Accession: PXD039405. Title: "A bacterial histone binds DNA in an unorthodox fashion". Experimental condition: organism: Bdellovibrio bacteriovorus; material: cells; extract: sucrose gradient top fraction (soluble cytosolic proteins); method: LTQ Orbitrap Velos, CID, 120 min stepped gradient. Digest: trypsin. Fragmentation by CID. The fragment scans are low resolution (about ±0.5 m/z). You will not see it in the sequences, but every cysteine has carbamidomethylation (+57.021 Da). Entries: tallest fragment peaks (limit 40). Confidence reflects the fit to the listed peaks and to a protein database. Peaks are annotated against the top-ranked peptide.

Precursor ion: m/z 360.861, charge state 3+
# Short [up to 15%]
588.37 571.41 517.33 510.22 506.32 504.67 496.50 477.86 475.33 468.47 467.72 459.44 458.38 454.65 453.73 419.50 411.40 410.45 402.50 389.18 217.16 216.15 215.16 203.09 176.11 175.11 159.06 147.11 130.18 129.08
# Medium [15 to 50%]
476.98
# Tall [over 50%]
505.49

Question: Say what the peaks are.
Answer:
458.38: y4
571.41: y5
419.50: y7 2+
476.98: y8 2+
505.49: y9 2+
410.45: y7-H2O 2+
496.50: y9-H2O 2+
216.15: a3
459.44: y4 isotope

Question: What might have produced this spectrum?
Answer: AGDEHITPIK
Est. probability: 0.99

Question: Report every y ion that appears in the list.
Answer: y4, y5, y7, y8 and y9.